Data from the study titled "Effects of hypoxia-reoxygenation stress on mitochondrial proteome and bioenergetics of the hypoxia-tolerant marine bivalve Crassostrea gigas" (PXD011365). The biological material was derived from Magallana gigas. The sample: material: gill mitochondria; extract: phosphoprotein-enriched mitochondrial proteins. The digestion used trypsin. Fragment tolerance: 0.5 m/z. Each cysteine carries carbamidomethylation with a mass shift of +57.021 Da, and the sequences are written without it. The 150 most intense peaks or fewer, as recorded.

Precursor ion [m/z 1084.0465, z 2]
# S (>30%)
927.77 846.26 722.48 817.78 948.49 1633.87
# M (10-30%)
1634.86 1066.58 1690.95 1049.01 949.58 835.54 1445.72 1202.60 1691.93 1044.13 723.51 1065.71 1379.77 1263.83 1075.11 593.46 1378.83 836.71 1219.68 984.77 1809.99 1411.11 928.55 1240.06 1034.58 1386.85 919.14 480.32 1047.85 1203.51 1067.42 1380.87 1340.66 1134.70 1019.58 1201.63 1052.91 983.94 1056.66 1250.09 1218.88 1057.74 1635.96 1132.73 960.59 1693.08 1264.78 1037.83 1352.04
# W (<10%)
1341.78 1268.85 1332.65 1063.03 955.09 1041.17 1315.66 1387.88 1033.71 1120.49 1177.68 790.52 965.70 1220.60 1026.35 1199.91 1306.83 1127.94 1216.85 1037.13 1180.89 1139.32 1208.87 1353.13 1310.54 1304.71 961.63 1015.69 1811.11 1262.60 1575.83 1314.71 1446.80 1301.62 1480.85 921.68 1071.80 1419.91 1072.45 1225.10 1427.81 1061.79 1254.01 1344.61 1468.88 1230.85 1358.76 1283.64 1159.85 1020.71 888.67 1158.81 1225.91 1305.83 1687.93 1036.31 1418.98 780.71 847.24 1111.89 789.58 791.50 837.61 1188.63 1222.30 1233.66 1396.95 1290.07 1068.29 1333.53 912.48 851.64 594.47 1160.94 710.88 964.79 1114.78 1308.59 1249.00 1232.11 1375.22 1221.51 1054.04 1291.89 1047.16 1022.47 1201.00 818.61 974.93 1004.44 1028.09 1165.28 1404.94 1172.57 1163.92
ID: EAIYGPGTDESVLIEIFGTR [very strong]
Share of listed intensity explained: 40%
Backbone bonds with an ion: 13 of 19
Observed mass: 2166.078 Da
Stretches of unproven order: A2-I3, P6-T8, F17-R20
Ion assignments: y17^2+ (927.77); y16^2+ (846.26); y6 (722.48); y15^2+ (817.78); y8 (948.49); y15 (1633.87); y15 iso1 (1634.86); y16 (1690.95); y8 iso1 (949.58); y7 (835.54); b14 (1445.72); y16 iso1 (1691.93); y6 iso1 (723.51); y11 (1263.83); prec-H2O^2+ (1075.11); y5 (593.46); y12 (1378.83); y7 iso1 (836.71); b12 (1219.68); y4 (480.32); y10 (1134.70); y19^2+ (1019.58); b12-H2O (1201.63); y11 iso1 (1264.78); b13 (1332.65); b11 (1120.49); b12 iso1 (1220.60); b13-H2O (1314.71); b14 iso1 (1446.80); b14-H2O (1427.81); b16 (1687.93); b8 (789.58); b13 iso1 (1333.53); y5 iso1 (594.47)